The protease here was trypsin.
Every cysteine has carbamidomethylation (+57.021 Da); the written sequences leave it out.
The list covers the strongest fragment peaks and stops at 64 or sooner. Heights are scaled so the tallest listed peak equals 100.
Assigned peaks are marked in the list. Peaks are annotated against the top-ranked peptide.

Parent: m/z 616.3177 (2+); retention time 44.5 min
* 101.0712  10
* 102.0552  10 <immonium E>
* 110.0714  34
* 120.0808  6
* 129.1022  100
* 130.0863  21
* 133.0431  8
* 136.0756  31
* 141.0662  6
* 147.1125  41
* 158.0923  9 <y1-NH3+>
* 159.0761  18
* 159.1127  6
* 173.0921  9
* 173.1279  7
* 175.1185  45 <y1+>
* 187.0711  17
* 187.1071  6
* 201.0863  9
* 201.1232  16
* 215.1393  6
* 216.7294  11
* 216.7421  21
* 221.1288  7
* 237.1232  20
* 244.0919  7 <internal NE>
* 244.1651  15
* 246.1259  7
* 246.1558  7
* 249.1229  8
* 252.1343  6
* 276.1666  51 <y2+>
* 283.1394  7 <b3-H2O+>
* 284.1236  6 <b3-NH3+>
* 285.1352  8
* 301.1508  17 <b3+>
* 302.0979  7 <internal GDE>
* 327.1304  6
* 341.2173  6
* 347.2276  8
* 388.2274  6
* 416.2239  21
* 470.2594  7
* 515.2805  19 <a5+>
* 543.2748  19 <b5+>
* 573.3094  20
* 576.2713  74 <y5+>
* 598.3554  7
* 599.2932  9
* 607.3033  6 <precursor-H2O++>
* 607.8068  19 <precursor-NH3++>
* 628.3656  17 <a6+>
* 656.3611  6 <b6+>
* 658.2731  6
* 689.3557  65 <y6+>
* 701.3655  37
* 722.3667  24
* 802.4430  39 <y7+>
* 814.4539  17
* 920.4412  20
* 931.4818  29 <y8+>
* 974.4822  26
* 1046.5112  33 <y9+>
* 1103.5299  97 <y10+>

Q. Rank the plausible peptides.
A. KGDEILGNETR
Conf.: 0.99

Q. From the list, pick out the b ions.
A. b3, b5 and b6.

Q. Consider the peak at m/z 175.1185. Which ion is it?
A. That peak, m/z 175.1185, is y1+: the last residue (R), charge 1+.